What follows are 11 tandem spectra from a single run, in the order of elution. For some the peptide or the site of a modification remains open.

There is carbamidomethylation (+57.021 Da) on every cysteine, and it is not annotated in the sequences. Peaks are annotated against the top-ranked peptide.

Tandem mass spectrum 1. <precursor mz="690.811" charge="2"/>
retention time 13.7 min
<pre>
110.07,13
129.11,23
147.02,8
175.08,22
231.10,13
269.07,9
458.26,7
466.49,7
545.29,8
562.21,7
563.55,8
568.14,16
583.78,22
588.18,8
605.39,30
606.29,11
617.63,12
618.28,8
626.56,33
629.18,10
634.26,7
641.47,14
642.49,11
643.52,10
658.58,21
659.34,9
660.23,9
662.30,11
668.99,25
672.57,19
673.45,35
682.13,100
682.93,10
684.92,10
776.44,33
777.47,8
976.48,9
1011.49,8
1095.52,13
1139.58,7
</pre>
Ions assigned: 175.08 y1+ +R; 776.44 y7+; 1095.52 y10+ +GFD; 626.56 y11++ +R; 605.39 b5+; 662.30 b6+ +G; 976.48 b9+ +QGE; 269.07 b2-NH3+; 588.18 b5-NH3+; 634.26 a6+; 682.13 p-H2O++; 606.29 b5+ iso1; 777.47 y7+ iso1
Possible peptides:
- ERGFDGQGETER, 95%
Chemical formula: C55H85N19O23
Backbone bonds with an ion: 6 of 11
Source protein: Uncharacterized protein (TGME49_263200, S8GMF3)
Position in protein: 980-991
Neutral mass: 1379.607 Da
Order not shown by the fragments: G3-D5, Q7-E9, T10-E11

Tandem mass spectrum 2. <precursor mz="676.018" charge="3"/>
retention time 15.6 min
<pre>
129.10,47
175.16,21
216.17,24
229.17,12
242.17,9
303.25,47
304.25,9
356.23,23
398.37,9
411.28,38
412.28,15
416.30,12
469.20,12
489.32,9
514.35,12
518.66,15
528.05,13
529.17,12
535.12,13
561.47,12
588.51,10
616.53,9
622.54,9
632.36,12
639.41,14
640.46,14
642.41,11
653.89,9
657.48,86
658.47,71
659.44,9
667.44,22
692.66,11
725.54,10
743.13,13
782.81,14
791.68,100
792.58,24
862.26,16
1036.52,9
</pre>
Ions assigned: 175.16 y1+ +R; 303.25 y2+ +K; 489.32 y4+ +AD; 588.51 y5+ +V; 725.54 y6+ +H; 535.12 y9++ +SQQ; 692.66 y12++ +SLD; 743.13 y13++ +T; 791.68 y14++ +P; 528.05 y14+++; 229.17 b2+ +LD; 642.41 b6+; 862.26 b16++; 416.30 a4+
Possible peptides:
- LDSKPTSLDSQQHVADKR via the M+1 peak, 90%
Chemical formula: C84H141N27O31
Backbone bonds with an ion: 10 of 17
Neutral mass: 2025.032 Da (M+1 peak)
Order not shown by the fragments: L1-D2, S3-K4, S7-D9, S10-Q12, A15-D16

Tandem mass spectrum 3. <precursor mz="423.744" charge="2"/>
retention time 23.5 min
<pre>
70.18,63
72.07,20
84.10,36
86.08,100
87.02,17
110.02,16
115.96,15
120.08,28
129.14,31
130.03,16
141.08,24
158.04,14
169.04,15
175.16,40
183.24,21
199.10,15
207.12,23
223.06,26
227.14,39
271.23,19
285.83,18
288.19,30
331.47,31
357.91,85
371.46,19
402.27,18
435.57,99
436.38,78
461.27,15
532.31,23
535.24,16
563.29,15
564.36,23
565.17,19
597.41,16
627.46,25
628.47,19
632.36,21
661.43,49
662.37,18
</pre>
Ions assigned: none
Possible peptides: unidentified
Neutral mass: 845.473 Da

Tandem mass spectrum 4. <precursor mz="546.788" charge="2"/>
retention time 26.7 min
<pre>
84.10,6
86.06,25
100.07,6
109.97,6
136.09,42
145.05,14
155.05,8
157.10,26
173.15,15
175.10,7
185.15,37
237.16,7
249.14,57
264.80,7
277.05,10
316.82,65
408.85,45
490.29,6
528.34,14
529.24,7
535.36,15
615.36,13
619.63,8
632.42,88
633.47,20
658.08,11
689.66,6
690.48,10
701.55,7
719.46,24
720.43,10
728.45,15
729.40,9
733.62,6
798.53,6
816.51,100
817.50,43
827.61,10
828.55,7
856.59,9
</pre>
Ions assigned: 175.10 y1+ +R; 535.36 y5+; 632.42 y6+ +P; 316.82 y6++; 719.46 y7+ +S; 816.51 y8+ +P; 408.85 y8++; 490.29 y9++ +Y; 157.10 y1-H2O+; 615.36 y6-NH3+; 701.55 y7-H2O+; 798.53 y8-H2O+; 249.14 a2+; 136.09 imm(Y); 633.47 y6+ iso1; 720.43 y7+ iso1; 817.50 y8+ iso1
Possible peptides:
- LYPSPSSVSR, 95%
Chemical formula: C48H77N13O16
Backbone bonds with an ion: 6 of 9
Source protein: Leucine rich repeat-containing protein (TGME49_283860, S8GQV9)
Position in protein: 422-431
Neutral mass: 1091.561 Da
Order not shown by the fragments: S6-S9

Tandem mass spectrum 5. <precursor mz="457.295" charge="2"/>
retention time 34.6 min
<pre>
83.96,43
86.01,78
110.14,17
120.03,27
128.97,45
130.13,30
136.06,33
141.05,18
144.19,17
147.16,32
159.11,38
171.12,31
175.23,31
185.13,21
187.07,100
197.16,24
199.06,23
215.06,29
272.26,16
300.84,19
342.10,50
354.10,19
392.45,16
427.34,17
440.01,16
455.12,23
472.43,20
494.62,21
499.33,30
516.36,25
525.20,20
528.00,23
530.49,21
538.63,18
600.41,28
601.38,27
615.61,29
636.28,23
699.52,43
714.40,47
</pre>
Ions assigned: none
Possible peptides: no peptide assigned
Neutral mass: 912.575 Da

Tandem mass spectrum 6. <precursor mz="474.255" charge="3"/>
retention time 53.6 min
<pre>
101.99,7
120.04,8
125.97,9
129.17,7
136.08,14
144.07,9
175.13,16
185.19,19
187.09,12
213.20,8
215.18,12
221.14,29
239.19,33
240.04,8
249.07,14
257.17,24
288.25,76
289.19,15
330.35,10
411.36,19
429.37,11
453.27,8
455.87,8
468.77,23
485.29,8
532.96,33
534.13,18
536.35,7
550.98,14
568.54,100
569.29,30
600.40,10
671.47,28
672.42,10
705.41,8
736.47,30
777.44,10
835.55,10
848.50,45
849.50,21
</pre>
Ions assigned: 175.13 y1+ +R; 288.25 y2+ +L; 848.50 y7+; 187.09 b3++ +KED; 671.47 y6-NH3+; 672.42 y6-NH3+ iso1; 849.50 y7+ iso1
Possible peptides:
- KEDLSCLSSLLR, 40%
- something else, 60%
Neutral mass: 1419.743 Da

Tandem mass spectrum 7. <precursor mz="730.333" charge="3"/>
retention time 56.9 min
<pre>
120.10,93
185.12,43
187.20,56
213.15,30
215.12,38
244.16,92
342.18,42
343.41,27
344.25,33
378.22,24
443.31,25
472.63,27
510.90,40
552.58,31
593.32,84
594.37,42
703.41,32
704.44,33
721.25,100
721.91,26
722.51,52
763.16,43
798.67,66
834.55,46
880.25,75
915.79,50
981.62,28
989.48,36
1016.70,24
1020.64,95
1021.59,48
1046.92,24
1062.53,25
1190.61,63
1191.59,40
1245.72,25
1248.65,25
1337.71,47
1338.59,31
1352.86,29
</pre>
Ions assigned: none
Possible peptides: unknown
Neutral mass: 2187.977 Da

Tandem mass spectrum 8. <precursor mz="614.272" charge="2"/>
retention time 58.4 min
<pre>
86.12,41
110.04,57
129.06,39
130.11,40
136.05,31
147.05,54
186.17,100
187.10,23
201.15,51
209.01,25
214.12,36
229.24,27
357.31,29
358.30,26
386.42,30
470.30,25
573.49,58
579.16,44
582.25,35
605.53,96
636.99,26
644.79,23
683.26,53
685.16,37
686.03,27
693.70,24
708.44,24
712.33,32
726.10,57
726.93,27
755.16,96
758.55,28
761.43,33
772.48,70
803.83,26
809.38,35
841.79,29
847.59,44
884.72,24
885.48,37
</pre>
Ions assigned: none
Possible peptides: unassigned
Neutral mass: 1226.529 Da

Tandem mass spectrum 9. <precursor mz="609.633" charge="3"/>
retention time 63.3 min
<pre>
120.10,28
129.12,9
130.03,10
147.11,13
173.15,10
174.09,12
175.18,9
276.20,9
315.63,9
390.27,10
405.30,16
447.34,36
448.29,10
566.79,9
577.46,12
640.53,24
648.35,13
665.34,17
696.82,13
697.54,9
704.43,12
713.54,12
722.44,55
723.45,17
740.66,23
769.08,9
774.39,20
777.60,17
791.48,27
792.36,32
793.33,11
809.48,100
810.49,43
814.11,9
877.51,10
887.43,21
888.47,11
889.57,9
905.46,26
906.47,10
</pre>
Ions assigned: none
Possible peptides: unassigned
Neutral mass: 1825.877 Da

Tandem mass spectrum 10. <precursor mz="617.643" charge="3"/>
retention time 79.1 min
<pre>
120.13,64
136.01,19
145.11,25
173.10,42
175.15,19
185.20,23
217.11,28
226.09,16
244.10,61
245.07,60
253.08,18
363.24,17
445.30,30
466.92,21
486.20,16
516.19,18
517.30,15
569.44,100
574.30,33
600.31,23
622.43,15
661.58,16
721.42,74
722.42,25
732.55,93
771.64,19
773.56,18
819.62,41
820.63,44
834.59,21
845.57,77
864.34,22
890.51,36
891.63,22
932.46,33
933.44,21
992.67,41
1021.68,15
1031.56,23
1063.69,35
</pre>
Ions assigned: 175.15 y1+ +R; 445.30 y4+ +AQA; 574.30 y5+ +E; 721.42 y6+ +F; 820.63 y7+ +V; 185.20 b2+ +SP; 932.46 b7+; 466.92 b7++; 1031.56 b8+ +V; 120.13 imm(F); 722.42 y6+ iso1; 933.44 b7+ iso1
Possible peptides:
- SPFRWEEVVFEAQAR, 95%
Chemical formula: C85H123N23O24
Backbone bonds with an ion: 7 of 14
Source protein: Serine/threonine-protein phosphatase (TGME49_290170, S8GHS2)
Position in protein: 196-210
Neutral mass: 1849.907 Da
Order not shown by the fragments: S1-P2, F3-E7, A12-A14

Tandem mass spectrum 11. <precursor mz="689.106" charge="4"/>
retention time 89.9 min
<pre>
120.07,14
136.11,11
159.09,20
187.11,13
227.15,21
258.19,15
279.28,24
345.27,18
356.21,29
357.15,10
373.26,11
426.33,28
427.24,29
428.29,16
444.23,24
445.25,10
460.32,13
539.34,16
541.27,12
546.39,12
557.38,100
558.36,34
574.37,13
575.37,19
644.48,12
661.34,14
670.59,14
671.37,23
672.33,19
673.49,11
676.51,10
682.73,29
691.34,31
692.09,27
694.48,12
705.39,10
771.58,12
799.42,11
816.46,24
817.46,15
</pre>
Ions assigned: none
Possible peptides: unassigned
Neutral mass: 2752.395 Da

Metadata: Biological source: Toxoplasma gondii. Digestion protease: trypsin. The instrument in this experiment was Orbitrap Eclipse. MS2 resolution: low (0.5 m/z tolerance).